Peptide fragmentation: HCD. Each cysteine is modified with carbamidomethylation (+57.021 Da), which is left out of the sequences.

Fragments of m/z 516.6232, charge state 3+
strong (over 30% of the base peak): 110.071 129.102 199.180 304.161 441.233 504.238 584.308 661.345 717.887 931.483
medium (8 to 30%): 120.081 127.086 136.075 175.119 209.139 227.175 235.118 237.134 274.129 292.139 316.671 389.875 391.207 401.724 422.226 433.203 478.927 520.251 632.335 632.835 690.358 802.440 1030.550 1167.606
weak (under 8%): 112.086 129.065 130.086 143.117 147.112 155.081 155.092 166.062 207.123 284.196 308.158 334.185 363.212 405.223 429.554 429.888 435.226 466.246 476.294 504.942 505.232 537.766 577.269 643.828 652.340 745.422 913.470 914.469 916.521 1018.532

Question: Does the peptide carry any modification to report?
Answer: No modifications to list.

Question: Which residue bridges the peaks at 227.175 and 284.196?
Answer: Subtraction gives 57.021, which matches the residue mass of glycine (G) (57.021).

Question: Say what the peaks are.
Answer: 175.119 = y(1), 304.161 = y(2), 433.203 = y(3), 504.238 = y(4), 632.335 = y(5), 316.671 = y(5)²⁺, 745.422 = y(6), 802.440 = y(7), 401.724 = y(7)²⁺, 931.483 = y(8), 466.246 = y(8)²⁺, 1030.550 = y(9), 1167.606 = y(10), 584.308 = y(10)²⁺, 632.835 = y(11)²⁺, 422.226 = y(11)³⁺, 661.345 = y(12)²⁺, 441.233 = y(12)³⁺, 717.887 = y(13)²⁺, 478.927 = y(13)³⁺, 227.175 = b(2), 284.196 = b(3), 916.521 = b(9), 308.158 = y(5)-NH3²⁺, 913.470 = y(8)-H2O, 652.340 = y(12)-H2O²⁺, 199.180 = a(2), 127.086 = int. GP-CO, 155.081 = int. GP, 207.123 = int. PH-CO, 209.139 = int. HV-CO, 235.118 = int. PH, 237.134 = int. HV, 292.139 = int. GPH, 334.185 = int. PHV, 391.207 = int. GPHV, 405.223 = int. LGPH, 520.251 = int. PHVEG, 110.071 = imm. H, 112.086 = imm. R-NH3, 914.469 = y(8)-H2O M+1

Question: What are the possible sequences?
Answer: LLGPHVEGLKAEER
Confidence in the match: almost certain